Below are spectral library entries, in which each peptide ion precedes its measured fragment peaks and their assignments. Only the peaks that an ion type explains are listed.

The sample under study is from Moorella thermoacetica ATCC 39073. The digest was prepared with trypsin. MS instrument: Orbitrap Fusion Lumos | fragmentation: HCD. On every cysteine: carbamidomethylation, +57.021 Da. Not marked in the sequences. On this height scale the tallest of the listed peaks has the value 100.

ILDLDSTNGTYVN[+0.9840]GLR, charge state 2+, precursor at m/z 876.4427
m/z 136.076 I 16 <imm(Y)>
m/z 143.118 I 8 <internal GL-CO>
m/z 158.093 I 6 <y1-NH3>
m/z 171.112 I 6 <internal GL>
m/z 175.119 I 66 <y1>
m/z 199.181 I 54 <a2>
m/z 201.124 I 20 <internal LD-CO>
m/z 227.176 I 22 <b2>
m/z 229.119 I 26 <internal LD>
m/z 342.202 I 67 <b3>
m/z 344.147 I 10 <internal DLD>
m/z 345.225 I 100 <y3>
m/z 460.252 I 57 <y4>
m/z 559.327 I 20 <y5>
m/z 722.387 I 16 <y6>
m/z 867.441 I 12 <precursor-H2O^2+>
m/z 867.929 I 13 <precursor-NH3^2+>
m/z 880.446 I 33 <y8>
m/z 994.504 I 29 <y9>
m/z 1095.554 I 22 <y10>
m/z 1182.571 I 50 <y11>
m/z 1297.606 I 42 <y12>
m/z 1410.696 I 11 <y13>
m/z 1508.693 I 9 <y14-NH3>
m/z 1525.702 I 29 <y14>
Estimated confidence: 99%